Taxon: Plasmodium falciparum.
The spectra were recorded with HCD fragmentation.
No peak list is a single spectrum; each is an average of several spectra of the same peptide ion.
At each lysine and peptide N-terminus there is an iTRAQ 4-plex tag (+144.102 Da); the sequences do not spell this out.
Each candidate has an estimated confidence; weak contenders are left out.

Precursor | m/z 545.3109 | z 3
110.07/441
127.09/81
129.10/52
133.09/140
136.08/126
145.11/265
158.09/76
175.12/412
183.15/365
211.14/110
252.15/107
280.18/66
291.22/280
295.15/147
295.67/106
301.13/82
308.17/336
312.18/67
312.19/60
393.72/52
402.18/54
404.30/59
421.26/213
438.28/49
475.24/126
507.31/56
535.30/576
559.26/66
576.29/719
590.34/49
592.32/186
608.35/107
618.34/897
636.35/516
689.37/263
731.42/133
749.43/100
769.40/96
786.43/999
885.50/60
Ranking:
1. YINTLVPITYHR [99%]
Modifications: only the fixed ones | Formula: C74[13C]3H120N19[15N]O19 | Cleavages seen: 11 of 11
Peak identities: 110.07: imm(H), 136.08: imm(Y), 145.11: cleaved tag, 158.09: y1-17, 175.12: y1, 183.15: internal-PI-28, 211.14: internal-PI, 280.18: a1, 295.15: y2-17, 301.13: internal-YH, 308.17: b1, 312.18: y2, 312.19: internal-PIT, 393.72: y6^2, 402.18: internal-TYH, 421.26: b2, 475.24: y3, 507.31: a3, 535.30: b3, 559.26: y4-17, 576.29: y4, 608.35: a4, 618.34: b4-18, 636.35: b4, 689.37: y5, 731.42: b5-18, 749.43: b5, 769.40: y6-17, 786.43: y6, 885.50: y7